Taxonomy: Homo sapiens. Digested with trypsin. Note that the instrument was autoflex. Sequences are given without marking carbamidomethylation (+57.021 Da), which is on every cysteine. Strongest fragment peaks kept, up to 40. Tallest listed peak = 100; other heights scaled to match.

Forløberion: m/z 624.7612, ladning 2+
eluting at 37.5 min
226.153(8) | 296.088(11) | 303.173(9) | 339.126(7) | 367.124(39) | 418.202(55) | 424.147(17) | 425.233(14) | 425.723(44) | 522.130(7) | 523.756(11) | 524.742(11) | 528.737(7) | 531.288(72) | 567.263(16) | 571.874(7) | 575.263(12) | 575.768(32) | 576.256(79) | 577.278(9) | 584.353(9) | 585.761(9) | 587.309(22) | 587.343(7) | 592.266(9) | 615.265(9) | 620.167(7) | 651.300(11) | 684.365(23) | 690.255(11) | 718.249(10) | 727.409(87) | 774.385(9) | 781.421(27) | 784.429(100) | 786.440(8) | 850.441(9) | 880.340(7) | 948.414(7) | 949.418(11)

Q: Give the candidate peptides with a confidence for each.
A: [-17.0265]-QDS[+79.9663]AGPVLDGAR
Probability: 0.99
Not ruled out: none close

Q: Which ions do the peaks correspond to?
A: 296.088 [b3-H3PO4]; 303.173 [y3]; 367.124 [b4-H3PO4]; 418.202 [y4]; 424.147 [b5-H3PO4]; 522.130 [b5]; 531.288 [y5]; 575.768 [p-H3PO4^2]; 718.249 [b7]; 727.409 [y7]; 784.429 [y8]

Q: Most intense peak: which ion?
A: That's y8 at m/z 784.429, in other words the last 8 residues (GPVLDGAR), charge 1+.

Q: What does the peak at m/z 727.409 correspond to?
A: m/z 727.409 is labelled y7, which refers to the last 7 residues (PVLDGAR), charge 1+.

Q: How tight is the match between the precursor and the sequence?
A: Theoretical m/z 624.7664; mass error -8.4 ppm.

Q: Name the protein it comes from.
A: Cingulin-like protein 1 (CGNL1, Q0VF96), residues 281 to 292.